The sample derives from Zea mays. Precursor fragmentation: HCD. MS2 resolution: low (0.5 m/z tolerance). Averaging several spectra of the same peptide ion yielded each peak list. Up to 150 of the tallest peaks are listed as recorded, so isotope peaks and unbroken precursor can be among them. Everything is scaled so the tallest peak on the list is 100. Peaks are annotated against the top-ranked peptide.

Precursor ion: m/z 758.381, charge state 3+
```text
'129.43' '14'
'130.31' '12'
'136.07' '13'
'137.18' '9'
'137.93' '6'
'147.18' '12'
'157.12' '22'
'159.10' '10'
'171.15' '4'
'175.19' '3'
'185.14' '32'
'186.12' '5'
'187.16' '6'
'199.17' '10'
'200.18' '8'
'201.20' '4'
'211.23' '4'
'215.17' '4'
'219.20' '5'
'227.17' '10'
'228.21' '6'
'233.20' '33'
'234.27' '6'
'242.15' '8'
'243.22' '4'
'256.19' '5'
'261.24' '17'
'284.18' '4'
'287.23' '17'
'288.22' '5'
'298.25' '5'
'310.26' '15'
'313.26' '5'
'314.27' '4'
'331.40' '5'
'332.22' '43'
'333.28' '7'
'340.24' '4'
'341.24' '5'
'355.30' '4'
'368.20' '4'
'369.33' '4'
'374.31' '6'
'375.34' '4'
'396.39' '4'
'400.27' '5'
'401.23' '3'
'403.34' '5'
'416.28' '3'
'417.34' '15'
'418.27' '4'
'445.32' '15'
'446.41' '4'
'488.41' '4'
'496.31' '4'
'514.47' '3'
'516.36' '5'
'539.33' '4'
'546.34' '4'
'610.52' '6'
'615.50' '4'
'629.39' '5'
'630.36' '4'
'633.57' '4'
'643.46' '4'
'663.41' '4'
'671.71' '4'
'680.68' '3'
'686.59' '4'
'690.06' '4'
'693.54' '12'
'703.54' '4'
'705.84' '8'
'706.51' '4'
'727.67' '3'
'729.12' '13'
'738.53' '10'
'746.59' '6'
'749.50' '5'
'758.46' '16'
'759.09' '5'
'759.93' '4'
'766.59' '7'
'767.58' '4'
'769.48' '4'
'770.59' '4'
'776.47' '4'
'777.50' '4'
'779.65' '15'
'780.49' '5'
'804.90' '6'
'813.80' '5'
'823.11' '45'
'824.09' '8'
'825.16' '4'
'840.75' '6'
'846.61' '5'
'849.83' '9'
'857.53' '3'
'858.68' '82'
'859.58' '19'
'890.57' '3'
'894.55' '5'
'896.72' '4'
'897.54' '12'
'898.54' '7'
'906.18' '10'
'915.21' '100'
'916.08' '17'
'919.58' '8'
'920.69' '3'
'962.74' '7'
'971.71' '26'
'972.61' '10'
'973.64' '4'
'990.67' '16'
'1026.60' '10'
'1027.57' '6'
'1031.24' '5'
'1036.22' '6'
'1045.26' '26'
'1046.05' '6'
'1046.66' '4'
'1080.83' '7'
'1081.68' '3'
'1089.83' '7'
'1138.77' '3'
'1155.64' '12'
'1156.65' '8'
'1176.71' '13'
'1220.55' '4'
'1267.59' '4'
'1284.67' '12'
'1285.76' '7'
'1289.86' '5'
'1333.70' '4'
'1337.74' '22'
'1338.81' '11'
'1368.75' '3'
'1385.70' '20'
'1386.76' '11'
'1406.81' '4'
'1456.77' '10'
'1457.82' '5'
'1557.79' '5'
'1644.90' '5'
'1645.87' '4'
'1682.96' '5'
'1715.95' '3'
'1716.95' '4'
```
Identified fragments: y1 +K = 147.18; y2 +Y = 310.26; y3 +W = 496.31; y6 +MRN = 897.54; y7 +E = 1026.60; y8 +E = 1155.64; y9 +E = 1284.67; y10 +T = 1385.70; y10++ = 693.54; y11 +A = 1456.77; y11++ = 729.12; y12 +T = 1557.79; y12++ = 779.65; y13 +S = 1644.90; y13++ = 823.11; y14 +A = 1715.95; y14++ = 858.68; y15++ +I = 915.21; y16++ +I = 971.71; y17++ +F = 1045.26; b2 +LA = 185.14; b3 +F = 332.22; b4 +I = 445.32; b6 +IA = 629.39; y15-H2O++ = 906.18; a2 = 157.12; a4 = 417.34; Imm-Y = 136.07; Imm-W = 159.10; b4 13C = 446.41; y6 13C = 898.54; y7 13C = 1027.57; y8 13C = 1156.65; y9 13C = 1285.76; y10 13C = 1386.76; y11 13C = 1457.82; y14 13C = 1716.95
Peptide: LAFIIASTATEEEMRNWYK (confidence 0.99)
PTMs: none; Calculated mass: 2272.1198 Da; Bond coverage: 15 of 18; Order taken from the database: L1-A2, M14-N16